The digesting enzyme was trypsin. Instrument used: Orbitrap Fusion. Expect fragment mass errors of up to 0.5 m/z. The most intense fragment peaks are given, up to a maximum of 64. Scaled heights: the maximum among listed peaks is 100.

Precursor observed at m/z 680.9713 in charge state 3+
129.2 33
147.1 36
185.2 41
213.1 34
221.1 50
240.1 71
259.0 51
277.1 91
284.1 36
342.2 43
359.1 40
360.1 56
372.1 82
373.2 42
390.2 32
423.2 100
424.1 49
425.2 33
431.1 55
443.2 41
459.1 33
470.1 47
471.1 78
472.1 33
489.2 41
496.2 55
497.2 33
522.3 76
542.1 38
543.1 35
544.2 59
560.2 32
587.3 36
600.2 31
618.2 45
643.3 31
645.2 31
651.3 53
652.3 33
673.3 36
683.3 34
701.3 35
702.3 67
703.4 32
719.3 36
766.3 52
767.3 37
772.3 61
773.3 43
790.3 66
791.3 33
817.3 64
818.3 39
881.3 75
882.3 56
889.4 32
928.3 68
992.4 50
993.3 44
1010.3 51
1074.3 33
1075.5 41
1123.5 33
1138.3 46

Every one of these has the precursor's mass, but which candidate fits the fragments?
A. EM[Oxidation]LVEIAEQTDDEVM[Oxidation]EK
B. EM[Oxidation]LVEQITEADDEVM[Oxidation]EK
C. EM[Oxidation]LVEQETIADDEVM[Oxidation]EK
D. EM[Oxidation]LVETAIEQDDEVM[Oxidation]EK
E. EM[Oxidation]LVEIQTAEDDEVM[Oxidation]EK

D
b and y ions matched to peaks: 10 for A, 10 for B, 10 for C, 13 for D and 11 for E.

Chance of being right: 0.99
Explained peaks: 423.2 y3, 277.1 b2, 522.3 y4, 881.3 y7, 790.3 b7, 651.3 y5, 766.3 y6, 1138.3 y9, 618.2 b5, 489.2 b4, 147.1 y1, 719.3 b6, 791.3 b7 13C, 390.2 b3